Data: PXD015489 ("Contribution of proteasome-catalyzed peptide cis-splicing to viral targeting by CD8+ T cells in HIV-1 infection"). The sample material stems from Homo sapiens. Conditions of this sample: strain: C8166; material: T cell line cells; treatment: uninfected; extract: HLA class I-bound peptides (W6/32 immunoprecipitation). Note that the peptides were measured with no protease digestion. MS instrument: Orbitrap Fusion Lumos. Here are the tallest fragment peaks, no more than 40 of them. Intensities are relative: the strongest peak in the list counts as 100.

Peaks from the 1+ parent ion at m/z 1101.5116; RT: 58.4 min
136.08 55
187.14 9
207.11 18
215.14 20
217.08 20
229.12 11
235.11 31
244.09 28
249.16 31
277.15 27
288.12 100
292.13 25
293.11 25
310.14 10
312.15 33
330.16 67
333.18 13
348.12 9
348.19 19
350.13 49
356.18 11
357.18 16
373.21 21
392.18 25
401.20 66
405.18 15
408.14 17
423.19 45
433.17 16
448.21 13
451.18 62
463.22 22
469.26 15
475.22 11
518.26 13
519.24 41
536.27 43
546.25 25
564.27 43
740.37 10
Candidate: ITDAYLDQY
Confidence: almost certain
Competing matches: none in contention
PTMs: none
Elemental formula: C50H72N10O18
Matched intensity: 60%
Backbone bonds with an ion: 5 of 8
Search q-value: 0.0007
Protein match: Pre-mRNA-processing-splicing factor 8 (PRPF8, Q6P2Q9)
Location: 917-925
Stretches of unproven order: I1-T2, L6-D7, Q8-Y9
Interpreted peaks: {"y2": 310.14, "b2": 215.14, "b3": 330.16, "b4": 401.20, "b5": 564.27, "y2-H2O": 292.13, "b5-H2O": 546.25, "a2": 187.14, "a4": 373.21, "a5": 536.27, "TDA internal": 288.12, "AYL internal": 348.19, "DAY internal": 350.13, "LDQ internal": 357.18, "YLD internal": 392.18, "TDAY internal": 451.18, "DAYL internal": 463.22, "imm. Y": 136.08}